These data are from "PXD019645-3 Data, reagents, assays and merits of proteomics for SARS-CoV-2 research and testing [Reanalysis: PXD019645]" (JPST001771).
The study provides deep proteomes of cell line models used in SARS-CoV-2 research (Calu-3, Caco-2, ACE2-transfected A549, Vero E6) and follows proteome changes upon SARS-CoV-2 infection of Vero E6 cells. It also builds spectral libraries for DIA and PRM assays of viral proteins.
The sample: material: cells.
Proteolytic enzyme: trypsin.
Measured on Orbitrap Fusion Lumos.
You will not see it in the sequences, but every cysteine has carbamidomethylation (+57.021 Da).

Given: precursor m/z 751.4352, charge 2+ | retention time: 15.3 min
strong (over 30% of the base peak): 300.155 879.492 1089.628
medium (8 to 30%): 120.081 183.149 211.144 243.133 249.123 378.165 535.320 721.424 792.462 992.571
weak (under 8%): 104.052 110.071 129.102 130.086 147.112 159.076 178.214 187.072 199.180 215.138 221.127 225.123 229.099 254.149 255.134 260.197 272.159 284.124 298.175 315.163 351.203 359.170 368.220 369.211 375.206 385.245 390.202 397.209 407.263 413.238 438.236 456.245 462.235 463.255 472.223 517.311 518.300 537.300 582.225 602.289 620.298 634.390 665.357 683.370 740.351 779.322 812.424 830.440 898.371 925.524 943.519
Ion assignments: 1089.628 is y10+; 300.155 is b3+; 879.492 is y8+; 183.149 is internal-LP-CO; 120.081 is imm F; 535.320 is y4+; 992.571 is y9+; 211.144 is internal-LP; 721.424 is y6+; 792.462 is y7+; 272.159 is a3+; 298.175 is internal-PIS; 187.072 is b2+; 407.263 is y3+; 147.112 is y1+; 385.245 is a4+; 634.390 is y5+; 518.300 is y4-NH3+; 369.211 is internal-PISA; 456.245 is internal-PISAS; 260.197 is y2+; 129.102 is y1-H2O+; 130.086 is y1-NH3+; 315.163 is internal-SVQ; 462.235 is internal-SVQF; 413.238 is b4+; 517.311 is y4-H2O+; 159.076 is a2+
Suggested sequence: ADLLPISASVQFIK
Match confidence: very high, 99%
Mods: none; Elemental formula: C70H116N16O20; Calculated mass: 1500.8552 Da; Precursor error: +0.4 ppm; Matched intensity: 72%; Order not fixed by the main ion series: A1-D2